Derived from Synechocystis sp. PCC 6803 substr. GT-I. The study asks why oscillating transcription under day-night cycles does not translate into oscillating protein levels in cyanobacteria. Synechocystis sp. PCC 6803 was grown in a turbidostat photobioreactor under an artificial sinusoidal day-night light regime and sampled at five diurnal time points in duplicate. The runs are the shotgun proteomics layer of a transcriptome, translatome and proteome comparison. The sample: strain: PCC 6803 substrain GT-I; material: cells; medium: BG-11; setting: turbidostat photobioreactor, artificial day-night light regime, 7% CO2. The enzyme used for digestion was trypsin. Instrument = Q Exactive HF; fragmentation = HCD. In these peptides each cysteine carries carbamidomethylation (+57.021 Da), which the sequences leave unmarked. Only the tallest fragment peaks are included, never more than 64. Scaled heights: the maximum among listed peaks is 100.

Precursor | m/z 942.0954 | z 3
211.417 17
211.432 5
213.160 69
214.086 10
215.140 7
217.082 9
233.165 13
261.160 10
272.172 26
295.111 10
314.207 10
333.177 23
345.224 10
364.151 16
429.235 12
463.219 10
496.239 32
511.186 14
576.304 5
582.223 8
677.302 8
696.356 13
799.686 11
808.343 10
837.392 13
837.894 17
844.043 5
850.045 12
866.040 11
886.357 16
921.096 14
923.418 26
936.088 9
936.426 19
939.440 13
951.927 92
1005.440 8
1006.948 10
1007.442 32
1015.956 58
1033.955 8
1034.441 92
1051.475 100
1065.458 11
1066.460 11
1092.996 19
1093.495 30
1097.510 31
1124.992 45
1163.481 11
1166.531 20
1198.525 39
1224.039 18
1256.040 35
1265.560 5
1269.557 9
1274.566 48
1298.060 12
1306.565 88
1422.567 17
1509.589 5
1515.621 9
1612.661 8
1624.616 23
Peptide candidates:
#1 VITDFM[+15.9949]AQGGDFTRGN[+0.9840]GTGGESIYGEK [highly likely]
Modifications: oxidation on M6 and deamidation on N16 | Monoisotopic mass: 2823.2658 Da | Backbone bonds with an ion: 15 of 26 | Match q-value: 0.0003 | Order not fixed by the main ion series: V1-I2, G10-D11, F12-R14, G15-N16, G17-T18, G19-E21, S22-I23, G25-K27
Peaks accounted for: 213.160 b2, 215.140 IT internal, 217.082 TD internal, 295.111 FM[+15.9949] internal, 314.207 b3, 333.177 y3, 364.151 TDF internal, 429.235 b4, 463.219 IYGE internal, 496.239 y4, 511.186 TDFM[+15.9949] internal, 576.304 b5, 696.356 y6, 837.392 y16 2+, 837.894 y16 2+ isotope, 923.418 y18 2+, 936.088 precursor-H2O 3+, 936.426 precursor-NH3 3+, 939.440 y9, 951.927 y19 2+, 1006.948 y20-H2O 2+, 1007.442 y20-NH3 2+, 1015.956 y20 2+, 1051.475 y21 2+, 1092.996 y22-CH4SO 2+, 1093.495 y22-CH4SO 2+ isotope, 1097.510 y11, 1124.992 y22 2+, 1166.531 y23-CH4SO 2+, 1198.525 y23 2+, 1224.039 y24-CH4SO 2+, 1256.040 y24 2+, 1269.557 y13, 1274.566 y25-CH4SO 2+, 1298.060 y25-NH3 2+, 1306.565 y25 2+